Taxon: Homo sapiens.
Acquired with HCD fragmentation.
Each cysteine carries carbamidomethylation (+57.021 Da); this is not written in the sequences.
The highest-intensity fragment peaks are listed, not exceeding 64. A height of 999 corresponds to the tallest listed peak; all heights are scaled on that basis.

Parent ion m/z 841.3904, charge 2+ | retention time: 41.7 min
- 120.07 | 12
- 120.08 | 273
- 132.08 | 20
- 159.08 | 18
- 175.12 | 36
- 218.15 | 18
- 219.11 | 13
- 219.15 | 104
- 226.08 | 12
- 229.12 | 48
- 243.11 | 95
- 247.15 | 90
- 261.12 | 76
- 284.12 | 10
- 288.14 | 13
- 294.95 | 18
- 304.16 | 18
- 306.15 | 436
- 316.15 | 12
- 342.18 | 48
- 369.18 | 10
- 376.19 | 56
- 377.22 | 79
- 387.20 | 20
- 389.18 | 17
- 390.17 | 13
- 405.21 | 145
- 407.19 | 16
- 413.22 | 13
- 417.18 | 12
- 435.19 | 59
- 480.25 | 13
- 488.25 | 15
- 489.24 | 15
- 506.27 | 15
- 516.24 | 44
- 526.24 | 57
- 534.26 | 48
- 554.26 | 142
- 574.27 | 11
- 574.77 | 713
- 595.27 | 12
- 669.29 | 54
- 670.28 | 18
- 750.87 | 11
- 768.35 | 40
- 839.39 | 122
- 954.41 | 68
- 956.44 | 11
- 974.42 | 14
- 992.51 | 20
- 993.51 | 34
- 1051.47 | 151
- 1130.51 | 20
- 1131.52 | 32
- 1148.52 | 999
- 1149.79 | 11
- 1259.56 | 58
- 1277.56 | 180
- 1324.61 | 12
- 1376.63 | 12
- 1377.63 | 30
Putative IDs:
  SAFVEPPDAVDSYQ[Deamidated]R	near certain
PTMs: deamidation on Q14
Formula: C74H108N18O27
Theoretical neutral mass: 1680.7631 Da
Cleavages seen: 12 of 14
Protein: Transcriptional enhancer factor TEF-4 (TEAD2, Q15562)
Protein positions: 234-248
Precursor neutral mass: 1680.766 Da
Order taken from the database: S1-A2, S12-Y13
Identified fragments:
120.08 → immonium F
159.08 → b2
175.12 → y1
219.11 → internal AF
219.15 → internal FV-CO
229.12 → internal VE
247.15 → internal FV
284.12 → internal PDA
288.14 → b3-H2O
304.16 → y2
306.15 → b3
376.19 → internal FVE
377.22 → a4
387.20 → b4-H2O
405.21 → b4
480.25 → internal PPDAV
506.27 → a5
516.24 → b5-H2O
526.24 → y9^2+
534.26 → b5
554.26 → y4
574.77 → y10^2+
669.29 → y5
768.35 → y6
839.39 → y7
954.41 → y8
1051.47 → y9
1130.51 → y10-H2O
1148.52 → y10
1259.56 → y11-H2O
1277.56 → y11
1376.63 → y12